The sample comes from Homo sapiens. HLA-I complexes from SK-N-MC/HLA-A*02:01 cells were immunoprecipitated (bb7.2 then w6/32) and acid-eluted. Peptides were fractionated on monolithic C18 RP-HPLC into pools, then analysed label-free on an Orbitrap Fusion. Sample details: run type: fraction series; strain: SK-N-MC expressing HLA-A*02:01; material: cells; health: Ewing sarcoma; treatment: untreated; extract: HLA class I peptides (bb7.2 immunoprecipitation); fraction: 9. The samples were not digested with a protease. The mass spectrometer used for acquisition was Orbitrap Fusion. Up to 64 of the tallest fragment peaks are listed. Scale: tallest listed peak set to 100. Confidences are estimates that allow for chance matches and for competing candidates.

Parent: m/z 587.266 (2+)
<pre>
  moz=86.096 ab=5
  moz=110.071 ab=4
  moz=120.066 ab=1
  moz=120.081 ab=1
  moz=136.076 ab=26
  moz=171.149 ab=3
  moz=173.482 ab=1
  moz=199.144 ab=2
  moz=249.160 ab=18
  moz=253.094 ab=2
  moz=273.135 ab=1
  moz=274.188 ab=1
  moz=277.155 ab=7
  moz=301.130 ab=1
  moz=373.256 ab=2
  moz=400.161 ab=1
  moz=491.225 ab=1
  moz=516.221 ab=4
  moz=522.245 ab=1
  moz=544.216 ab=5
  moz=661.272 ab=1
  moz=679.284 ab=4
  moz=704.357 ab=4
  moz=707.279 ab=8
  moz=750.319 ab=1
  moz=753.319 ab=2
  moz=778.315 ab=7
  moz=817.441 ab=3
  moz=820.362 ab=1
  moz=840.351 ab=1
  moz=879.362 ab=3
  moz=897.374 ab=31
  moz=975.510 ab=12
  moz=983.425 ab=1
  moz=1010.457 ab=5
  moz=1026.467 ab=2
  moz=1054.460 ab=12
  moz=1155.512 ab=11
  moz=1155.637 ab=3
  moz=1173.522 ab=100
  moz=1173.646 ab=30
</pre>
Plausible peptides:
1. YLGSFDHYAT (high)
Modified residues: none | Chemical formula: C55H72N12O17 | Theoretical neutral mass: 1172.5138 Da | Share of listed intensity explained: 67% | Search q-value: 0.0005 | Stretches of unproven order: F5-D6
Interpreted peaks:
120.066 y1
491.225 y4
753.319 y6
840.351 y7
897.374 y8
1010.457 y9
277.155 b2
820.362 b7
983.425 b8
1054.460 b9
879.362 y8-H2O
249.160 a2
1026.467 a9
1173.522 prec
400.161 int FDH
86.096 Imm-L/I
110.071 Imm-H
120.081 Imm-F
136.076 Imm-Y
Apparently also in the isolation window: VVGTITDDVRV, 2+, precursor 587.33. Ions: b2 199.144, y2 274.188, y3 373.256, y6 704.357, y7 817.441, y9 975.510